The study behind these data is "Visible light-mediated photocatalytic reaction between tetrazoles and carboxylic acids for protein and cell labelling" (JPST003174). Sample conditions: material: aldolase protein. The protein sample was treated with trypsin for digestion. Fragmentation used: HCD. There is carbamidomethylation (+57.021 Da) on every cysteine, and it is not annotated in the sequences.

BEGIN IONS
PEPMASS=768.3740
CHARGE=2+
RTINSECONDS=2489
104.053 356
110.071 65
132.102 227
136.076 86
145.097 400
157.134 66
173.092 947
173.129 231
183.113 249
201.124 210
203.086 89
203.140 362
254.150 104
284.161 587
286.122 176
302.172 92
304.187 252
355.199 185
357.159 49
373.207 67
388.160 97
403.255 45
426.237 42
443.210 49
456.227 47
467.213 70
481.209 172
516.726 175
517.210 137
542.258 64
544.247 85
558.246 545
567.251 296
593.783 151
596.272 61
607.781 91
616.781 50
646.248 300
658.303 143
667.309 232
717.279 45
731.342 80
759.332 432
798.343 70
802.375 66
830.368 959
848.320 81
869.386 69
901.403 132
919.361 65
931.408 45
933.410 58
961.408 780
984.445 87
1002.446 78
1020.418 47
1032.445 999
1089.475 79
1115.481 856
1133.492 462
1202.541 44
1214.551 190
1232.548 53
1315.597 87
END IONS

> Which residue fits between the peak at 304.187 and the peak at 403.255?
The gap equals 99.068 and corresponds to valine (V), which has a residue mass of 99.068.

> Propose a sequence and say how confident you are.
YSHEEIAMATVTAL
Conf.: very strong, 99%

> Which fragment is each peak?
b(9) 1032.445 | b(7) 830.368 | internal-AT 173.092 | b(10)-H2O 1115.481 | b(8) 961.408 | internal-TVT-H2O 284.161 | b(10)-H2O^2+ 558.246 | b(10) 1133.492 | b(6) 759.332 | internal-AT-CO 145.097 | y(2) 203.140 | immonium M 104.053 | b(5) 646.248 | b(10)^2+ 567.251 | y(3) 304.187 | internal-TV-H2O 183.113 | b(12)^2+ 667.309 | internal-TV-CO 173.129 | y(1) 132.102 | internal-TV 201.124 | b(11)-H2O 1214.551 | b(9)^2+ 516.726 | b(8)^2+ 481.209 | b(12)-H2O^2+ 658.303 | b(4) 517.210 | b(3) 388.160 | internal-TVT 302.172 | b(11)-H2O^2+ 607.781 | internal-AM 203.086 | b(12)-H2O 1315.597 | immonium Y 136.076 | internal-ATVT 373.207 | a(7) 802.375 | immonium H 110.071 | a(8) 933.410 | b(11)^2+ 616.781 | y(4) 403.255

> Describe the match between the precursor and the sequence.
Expected m/z 768.3741; deviation -0.2 ppm.

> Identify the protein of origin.
Fructose-bisphosphate aldolase A (ALDOA, P00883, Oryctolagus cuniculus), residues 244 to 257 (not unique: other genes encoding it, 1).

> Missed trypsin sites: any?
No missed sites.

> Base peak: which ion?
You are looking at b(9) at m/z 1032.445, which corresponds to the first 9 residues (YSHEEIAMA), charge 1+.